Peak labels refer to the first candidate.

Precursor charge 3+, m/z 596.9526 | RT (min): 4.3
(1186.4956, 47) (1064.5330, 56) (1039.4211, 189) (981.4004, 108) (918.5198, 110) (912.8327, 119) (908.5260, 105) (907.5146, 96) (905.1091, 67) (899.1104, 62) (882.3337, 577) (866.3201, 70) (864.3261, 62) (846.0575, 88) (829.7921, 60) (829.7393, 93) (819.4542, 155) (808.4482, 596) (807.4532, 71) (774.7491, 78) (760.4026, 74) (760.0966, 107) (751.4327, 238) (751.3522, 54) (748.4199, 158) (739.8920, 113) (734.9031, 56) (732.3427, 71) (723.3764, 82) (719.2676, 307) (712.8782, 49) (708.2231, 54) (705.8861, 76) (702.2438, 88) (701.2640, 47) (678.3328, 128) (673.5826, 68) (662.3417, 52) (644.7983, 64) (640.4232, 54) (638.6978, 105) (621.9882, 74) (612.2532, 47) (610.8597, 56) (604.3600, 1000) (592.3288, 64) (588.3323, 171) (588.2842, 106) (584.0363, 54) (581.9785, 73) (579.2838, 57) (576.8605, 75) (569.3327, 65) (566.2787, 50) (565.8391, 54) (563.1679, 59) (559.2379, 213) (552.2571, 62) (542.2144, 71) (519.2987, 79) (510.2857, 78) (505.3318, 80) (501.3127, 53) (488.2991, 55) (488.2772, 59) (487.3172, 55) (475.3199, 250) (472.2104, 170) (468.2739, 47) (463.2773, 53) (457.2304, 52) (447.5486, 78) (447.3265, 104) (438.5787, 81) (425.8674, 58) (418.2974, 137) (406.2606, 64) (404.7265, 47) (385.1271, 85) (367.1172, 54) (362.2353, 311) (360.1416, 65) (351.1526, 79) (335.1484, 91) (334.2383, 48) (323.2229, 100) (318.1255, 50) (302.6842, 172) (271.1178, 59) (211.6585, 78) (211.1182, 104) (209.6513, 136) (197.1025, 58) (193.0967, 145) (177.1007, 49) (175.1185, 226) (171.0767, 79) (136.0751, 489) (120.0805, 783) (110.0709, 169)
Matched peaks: [(604.3600, "b3"), (120.0805, "immonium F"), (808.4482, "b5"), (882.3337, "y6"), (136.0751, "immonium Y"), (362.2353, "b1"), (719.2676, "y5"), (475.3199, "b2"), (751.4327, "b4"), (175.1185, "y1"), (559.2379, "y4"), (472.2104, "y3"), (110.0709, "immonium H"), (981.4004, "y7"), (908.5260, "b6 M+1"), (447.3265, "a2"), (907.5146, "b6"), (335.1484, "y2"), (702.2438, "y5-NH3"), (385.1271, "int C(cam)SH"), (542.2144, "y4-NH3"), (360.1416, "y5 2+"), (864.3261, "y6-H2O"), (271.1178, "y4-H2O 2+"), (367.1172, "int C(cam)SH-H2O"), (318.1255, "y2-NH3"), (334.2383, "a1"), (701.2640, "y5-H2O")]
First choice: (tmtpro)-GIEFGVYC(cam)SHC(cam)R
Confidence in the match: firm, 99%
Precursor error: -2.7 ppm
Bonds covered: 11 of 11
Taxon: Homo sapiens
Order taken from the database: none

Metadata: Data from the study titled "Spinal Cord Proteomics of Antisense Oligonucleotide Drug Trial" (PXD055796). The sample was obtained from Homo sapiens. Recorded for this sample: run type: fraction series; material: spinal cord tissue; extract: high-pH reversed-phase peptide fraction; fraction: 86. Cleavage enzyme: trypsin. Run on Orbitrap Astral, fragmented with HCD.